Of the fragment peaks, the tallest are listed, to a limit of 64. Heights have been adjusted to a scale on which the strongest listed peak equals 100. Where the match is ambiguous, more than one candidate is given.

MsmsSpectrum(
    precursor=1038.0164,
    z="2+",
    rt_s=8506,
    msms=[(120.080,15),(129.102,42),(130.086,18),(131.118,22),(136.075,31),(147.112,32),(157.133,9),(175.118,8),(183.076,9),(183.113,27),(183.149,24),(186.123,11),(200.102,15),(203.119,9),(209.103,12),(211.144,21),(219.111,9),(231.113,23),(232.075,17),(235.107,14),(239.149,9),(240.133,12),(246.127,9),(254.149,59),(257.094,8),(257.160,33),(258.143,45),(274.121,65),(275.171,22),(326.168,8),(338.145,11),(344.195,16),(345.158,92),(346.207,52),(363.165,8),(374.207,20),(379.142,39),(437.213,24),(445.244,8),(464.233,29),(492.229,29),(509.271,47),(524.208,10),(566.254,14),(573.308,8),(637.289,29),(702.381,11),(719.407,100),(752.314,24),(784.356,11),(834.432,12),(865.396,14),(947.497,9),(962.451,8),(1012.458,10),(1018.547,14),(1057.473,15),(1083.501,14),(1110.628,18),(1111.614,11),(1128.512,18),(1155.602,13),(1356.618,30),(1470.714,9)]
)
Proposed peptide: IC[+57.0215]AFIDAEHALDPIYAQK (high)
Mods: carbamidomethylation on C2 | Formula: C94H143N23O28S | Theoretical neutral mass: 2074.0194 Da | Bonds covered: 13 of 17 | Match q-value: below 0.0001 | Protein match: Protein RecA (recA, B4EUV6) | Observed mass: 2074.018 Da
Fragment matches:
120.080  Imm-F
129.102  y1-H2O
130.086  y1-NH3
136.075  Imm-Y
147.112  y1
183.149  int(PI-CO)
200.102  int(AQ)
209.103  int(HA)
211.144  int(PI)
219.111  int(AF)
232.075  int(C[+57.0215]A)
235.107  int(YA)
246.127  a2
257.160  y2-H2O
258.143  y2-NH3
274.121  b2
275.171  y2
326.168  int(LDP)
338.145  int(AEH)
345.158  b3
346.207  y3
363.165  int(YAQ)
374.207  int(PIY)
379.142  int(C[+57.0215]AF)
437.213  int(HALD)
445.244  int(PIYA)
464.233  a4
492.229  b4
509.271  y4
702.381  y6-NH3
719.407  y6
834.432  y7
1018.547  y9
1057.473  b9
1128.512  b10
1155.602  y10
1356.618  b12
1470.714  y13

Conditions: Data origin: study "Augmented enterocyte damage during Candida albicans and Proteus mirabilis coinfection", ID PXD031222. The study covers Candida albicans and Proteus mirabilis HI4320. Recorded for this sample: strain: HI4320; medium: KBM cell culture medium; treatment: none (unconditioned medium); time: 5 h. Proteins were digested with trypsin. These spectra were measured on Q Exactive HF.